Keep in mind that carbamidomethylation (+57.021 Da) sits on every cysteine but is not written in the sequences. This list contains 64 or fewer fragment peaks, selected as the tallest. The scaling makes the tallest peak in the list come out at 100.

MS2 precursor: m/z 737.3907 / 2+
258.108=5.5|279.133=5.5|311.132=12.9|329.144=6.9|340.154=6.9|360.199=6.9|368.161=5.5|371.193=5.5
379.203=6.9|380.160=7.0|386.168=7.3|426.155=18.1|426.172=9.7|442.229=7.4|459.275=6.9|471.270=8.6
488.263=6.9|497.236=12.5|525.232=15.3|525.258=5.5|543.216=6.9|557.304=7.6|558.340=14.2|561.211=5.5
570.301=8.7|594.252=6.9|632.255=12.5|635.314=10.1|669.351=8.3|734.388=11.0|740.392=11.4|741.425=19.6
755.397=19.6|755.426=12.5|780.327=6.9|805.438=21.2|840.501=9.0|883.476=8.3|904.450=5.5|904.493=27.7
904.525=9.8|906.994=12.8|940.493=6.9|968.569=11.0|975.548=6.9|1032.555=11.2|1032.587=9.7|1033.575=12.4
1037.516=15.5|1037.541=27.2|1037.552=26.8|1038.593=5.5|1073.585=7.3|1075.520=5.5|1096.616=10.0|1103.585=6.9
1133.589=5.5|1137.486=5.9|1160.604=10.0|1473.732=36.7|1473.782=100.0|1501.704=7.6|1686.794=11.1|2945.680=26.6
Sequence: IAEGAGAVAVM[Oxidation]ALER
Assignment confidence: firm, 99%
Formula: C62H108N18O21S | Mass error: +0.8 ppm | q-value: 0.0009 | Precursor neutral mass: 1472.767 Da | Residues the ladder does not order: I1-E3, M11-R15
Ions assigned: 371.193 is b4 | 442.229 is b5 | 488.263 is y9 2+ | 635.314 is y5 | 669.351 is b8 | 734.388 is y6 | 740.392 is b9 | 741.425 is y7-CH4SO | 805.438 is y7 | 904.493 is y8 | 975.548 is y9 | 1032.555 is y10 | 1096.616 is y12-CH4SO | 1103.585 is y11 | 1160.604 is y12

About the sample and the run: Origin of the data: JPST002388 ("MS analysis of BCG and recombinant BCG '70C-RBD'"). Recorded for this sample: organism: Mycobacterium bovis BCG; medium: Sauton medium; extract: SDS-PAGE gel band, in-gel trypsin digest. Proteolysis was carried out with trypsin. These spectra were measured on TripleTOF 5600.